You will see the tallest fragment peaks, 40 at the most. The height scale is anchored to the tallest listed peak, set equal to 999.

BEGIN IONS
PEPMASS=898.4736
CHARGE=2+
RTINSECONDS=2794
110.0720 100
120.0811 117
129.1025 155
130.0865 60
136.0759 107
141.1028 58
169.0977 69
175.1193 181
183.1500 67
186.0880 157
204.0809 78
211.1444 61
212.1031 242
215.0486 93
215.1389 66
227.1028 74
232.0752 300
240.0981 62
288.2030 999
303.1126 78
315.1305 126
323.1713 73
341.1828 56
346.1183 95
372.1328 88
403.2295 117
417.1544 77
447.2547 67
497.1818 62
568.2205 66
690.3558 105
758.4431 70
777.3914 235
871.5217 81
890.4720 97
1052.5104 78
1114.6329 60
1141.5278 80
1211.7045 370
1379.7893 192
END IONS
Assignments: y2 = 288.20; y11 = 1211.70; b2 = 232.08; int. NP = 212.10; y13 = 1379.79; y1 = 175.12; int. AN = 186.09; y3 = 403.23; int. C(+57.02)AN = 346.12; y7 = 871.52; a2 = 204.08; b3 = 303.11; b4 = 417.15; int. PAPG = 323.17; y6 = 758.44; int. PA = 169.10; b6-NH3 = 568.22; b5-NH3 = 497.18; int. PA-CO = 141.10; int. PGSV = 341.18
Best match: AC(+57.02)ANPAPGSVILLEN(+0.98)LR
Confidence: firm, 99%
Molecular formula: C77H130N22O25S; From protein: Phosphoglycerate kinase 2 (PGK2, P07205); Protein positions: 107-123; Measured neutral mass: 1794.933 Da; Order taken from the database: A1-C2, P5-A6, P7-V10, L12-E14

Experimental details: The sample was obtained from Homo sapiens. Experimental condition: material: ejaculated spermatozoa. The digesting enzyme was trypsin. Fragmentation = HCD.